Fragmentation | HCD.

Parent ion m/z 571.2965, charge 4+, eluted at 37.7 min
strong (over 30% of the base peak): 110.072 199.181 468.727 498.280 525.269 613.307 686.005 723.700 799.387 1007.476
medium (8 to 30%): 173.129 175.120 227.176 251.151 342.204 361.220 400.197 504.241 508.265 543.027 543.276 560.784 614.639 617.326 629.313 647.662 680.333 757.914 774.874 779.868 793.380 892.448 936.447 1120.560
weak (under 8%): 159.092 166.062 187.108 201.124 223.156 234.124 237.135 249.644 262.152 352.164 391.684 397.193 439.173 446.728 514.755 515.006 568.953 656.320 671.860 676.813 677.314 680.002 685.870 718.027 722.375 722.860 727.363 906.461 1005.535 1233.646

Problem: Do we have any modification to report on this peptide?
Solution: No, there is none to report.

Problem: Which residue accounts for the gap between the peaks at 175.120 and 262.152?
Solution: The gap amounts to 87.032; the matching residue is serine (S) at residue mass 87.032.

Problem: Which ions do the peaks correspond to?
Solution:
- immonium H, 110.072
- immonium W, 159.092
- y_1, 175.120
- internal-VS, 187.108
- a_2, 199.181
- internal-IH-28, 223.156
- b_2, 227.176
- internal-VH, 237.135
- y_4(2+), 249.644
- internal-IH, 251.151
- y_2, 262.152
- b_3, 342.204
- internal-DVH, 352.164
- y_3, 361.220
- y_6-17(2+), 391.684
- y_6(2+), 400.197
- internal-HWD, 439.173
- y_7(2+), 468.727
- y_4, 498.280
- internal-DVHR, 508.265
- y_17(4+), 514.755
- y_17(4+) isotope, 515.006
- y_8(2+), 525.269
- y_18(4+), 543.027
- y_18(4+) isotope, 543.276
- y_14(3+), 568.953
- y_5, 613.307
- y_15(3+), 614.639
- b_11(2+), 617.326
- y_16(3+), 647.662
- y_11(2+), 676.813
- y_11(2+) isotope, 677.314
- y_17(3+), 686.005
- y_18(3+), 723.700
- y_13(2+), 774.874
- y_6, 799.387
- y_7, 936.447
- b_11, 1233.646

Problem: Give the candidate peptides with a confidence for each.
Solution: LLDVHRPVGMDIHWDHVSR (prob. 99%)